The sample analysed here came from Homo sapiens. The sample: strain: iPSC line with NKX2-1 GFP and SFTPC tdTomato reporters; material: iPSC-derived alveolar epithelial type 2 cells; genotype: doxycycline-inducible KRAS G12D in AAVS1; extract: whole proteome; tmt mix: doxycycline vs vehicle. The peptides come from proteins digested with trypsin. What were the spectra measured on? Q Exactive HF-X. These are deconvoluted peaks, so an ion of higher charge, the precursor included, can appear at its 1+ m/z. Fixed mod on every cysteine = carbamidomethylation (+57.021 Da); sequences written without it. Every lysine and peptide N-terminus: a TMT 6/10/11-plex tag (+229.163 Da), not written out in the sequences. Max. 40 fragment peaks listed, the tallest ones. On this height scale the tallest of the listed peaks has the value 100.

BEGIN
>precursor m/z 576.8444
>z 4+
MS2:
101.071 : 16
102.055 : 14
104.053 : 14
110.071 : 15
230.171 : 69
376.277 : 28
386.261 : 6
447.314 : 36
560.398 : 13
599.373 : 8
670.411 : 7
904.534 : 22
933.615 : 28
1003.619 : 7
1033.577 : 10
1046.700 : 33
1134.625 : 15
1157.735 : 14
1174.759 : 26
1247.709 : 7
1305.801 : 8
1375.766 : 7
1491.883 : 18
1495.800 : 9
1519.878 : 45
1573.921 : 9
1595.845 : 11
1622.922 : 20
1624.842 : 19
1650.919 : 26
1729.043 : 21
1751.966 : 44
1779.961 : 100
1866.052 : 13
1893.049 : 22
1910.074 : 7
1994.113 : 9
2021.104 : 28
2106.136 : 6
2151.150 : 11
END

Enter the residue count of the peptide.
The peptide has 16 residues.

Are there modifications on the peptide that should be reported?
The answer is no.

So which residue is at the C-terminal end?
It is lysine (K).

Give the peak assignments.
y1 376.28; y2 447.31; y3 560.40; b3 599.37; b4 670.41; b8 1134.63; b9 1247.71; b10 1375.77; imm(Q) 101.07; imm(H) 110.07; whole tag 230.17

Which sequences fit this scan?
LQQAAQQHIQQQLLAK - 99%

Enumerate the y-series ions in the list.
y1, y2 and y3.

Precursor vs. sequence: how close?
Calculation gives m/z 576.8443, hence an error of +0.2 ppm.

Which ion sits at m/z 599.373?
Peak at m/z 599.373, assigned b3: the first 3 residues (LQQ), charge 1+.

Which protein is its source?
G patch domain-containing protein 8 (GPATCH8, Q9UKJ3), residues 1323 to 1338.